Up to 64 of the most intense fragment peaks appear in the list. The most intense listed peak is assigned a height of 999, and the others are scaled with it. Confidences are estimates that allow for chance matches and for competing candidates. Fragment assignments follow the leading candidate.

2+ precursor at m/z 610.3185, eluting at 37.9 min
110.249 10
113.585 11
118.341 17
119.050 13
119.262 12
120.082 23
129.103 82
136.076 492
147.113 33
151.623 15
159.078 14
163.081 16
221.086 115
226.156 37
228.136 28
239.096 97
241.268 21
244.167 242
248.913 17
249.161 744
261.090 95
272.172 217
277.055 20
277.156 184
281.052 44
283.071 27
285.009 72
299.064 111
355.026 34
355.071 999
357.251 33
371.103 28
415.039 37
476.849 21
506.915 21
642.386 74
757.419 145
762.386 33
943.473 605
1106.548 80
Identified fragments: 147.113 -> y1 +K; 244.167 -> y2 +P; 357.251 -> y3 +I; 642.386 -> y6 +GLD; 757.419 -> y7 +D; 943.473 -> y9 +GE; 1106.548 -> y10 +Y; 277.156 -> b2 +LY; 129.103 -> y1-18; 226.156 -> y2-18; 249.161 -> a2; 136.076 -> immonium Y
Likeliest peptide: LYGEDGLDIPK, 99%
Modifications: none; Molecular formula: C55H86N12O19; Calculated mass: 1218.6132 Da; Share of listed intensity explained: 56%; Protein: DNA-directed RNA polymerase I subunit RPA1 (POLR1A, O95602); Protein's organism: Homo sapiens; Measured neutral mass: 1218.622 Da

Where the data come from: organism=Homo sapiens. Fragmentation was carried out by HCD.